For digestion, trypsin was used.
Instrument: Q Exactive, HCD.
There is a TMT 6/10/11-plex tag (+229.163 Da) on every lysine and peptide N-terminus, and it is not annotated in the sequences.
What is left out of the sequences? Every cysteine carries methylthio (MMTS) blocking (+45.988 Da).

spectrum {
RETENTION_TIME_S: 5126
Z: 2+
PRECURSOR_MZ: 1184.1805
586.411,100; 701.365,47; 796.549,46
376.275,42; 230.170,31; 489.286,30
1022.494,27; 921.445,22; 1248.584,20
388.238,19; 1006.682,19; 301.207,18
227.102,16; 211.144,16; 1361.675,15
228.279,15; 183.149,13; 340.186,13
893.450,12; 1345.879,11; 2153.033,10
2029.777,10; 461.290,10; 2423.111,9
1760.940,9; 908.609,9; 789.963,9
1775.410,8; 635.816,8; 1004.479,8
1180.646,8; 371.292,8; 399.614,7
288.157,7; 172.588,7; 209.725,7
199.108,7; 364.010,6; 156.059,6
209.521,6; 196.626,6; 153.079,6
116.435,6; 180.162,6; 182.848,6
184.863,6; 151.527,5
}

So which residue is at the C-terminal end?
Lysine (K)

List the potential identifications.
ASTPDGYTPELPLPLPIK
Est. probability: 0.99

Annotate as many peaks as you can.
int LP-CO 183.149; int TP 199.108; int LP 211.144; int PE 227.102; cleaved tag 230.170; b1 301.207; int PEL 340.186; y1 376.275; b2 388.238; a3 461.290; b3 489.286; y3 586.411; b5 701.365; y5 796.549; a7 893.450; b7 921.445; b8-H2O 1004.479; y7 1006.682; b8 1022.494; b10 1248.584; b11 1361.675